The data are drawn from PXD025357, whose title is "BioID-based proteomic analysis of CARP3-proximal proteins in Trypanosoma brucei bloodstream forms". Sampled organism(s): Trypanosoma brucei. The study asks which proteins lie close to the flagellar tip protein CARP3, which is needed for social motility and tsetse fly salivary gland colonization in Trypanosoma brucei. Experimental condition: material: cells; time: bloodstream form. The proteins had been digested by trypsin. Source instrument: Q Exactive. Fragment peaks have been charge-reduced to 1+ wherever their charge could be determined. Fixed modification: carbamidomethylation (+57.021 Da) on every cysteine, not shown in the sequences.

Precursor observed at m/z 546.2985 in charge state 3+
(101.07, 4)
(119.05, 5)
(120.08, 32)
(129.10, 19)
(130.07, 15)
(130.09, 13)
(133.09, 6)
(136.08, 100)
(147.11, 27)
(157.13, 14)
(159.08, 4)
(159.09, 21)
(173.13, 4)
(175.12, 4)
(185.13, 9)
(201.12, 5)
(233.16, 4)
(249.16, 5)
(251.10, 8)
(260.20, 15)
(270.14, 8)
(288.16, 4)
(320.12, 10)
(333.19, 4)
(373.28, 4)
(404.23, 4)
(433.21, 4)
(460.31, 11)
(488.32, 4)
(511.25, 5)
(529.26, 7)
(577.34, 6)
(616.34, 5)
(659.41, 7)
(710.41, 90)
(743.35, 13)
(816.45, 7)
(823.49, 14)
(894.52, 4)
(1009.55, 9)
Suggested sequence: IAQDTVDALYSSLLK (confidence 99%)
Mods: none
Molecular formula: C73H121N17O25
Precursor mass error: +1.0 ppm
Backbone bonds with an ion: 10 of 14
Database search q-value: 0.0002
Species: Trypanosoma brucei
Neutral mass: 1635.874 Da
Peak identities: 147.11 is y(1) | 260.20 is y(2) | 373.28 is y(3) | 460.31 is y(4) | 710.41 is y(6) | 823.49 is y(7) | 894.52 is y(8) | 1009.55 is y(9) | 185.13 is b(2) | 529.26 is b(5) | 743.35 is b(7) | 129.10 is y(1)-H2O | 130.09 is y(1)-NH3 | 511.25 is b(5)-H2O | 157.13 is a(2) | 173.13 is internal TV-CO | 201.12 is internal TV | 251.10 is internal YS | 270.14 is internal SSL-H2O | 288.16 is internal SSL | 101.07 is immonium Q | 136.08 is immonium Y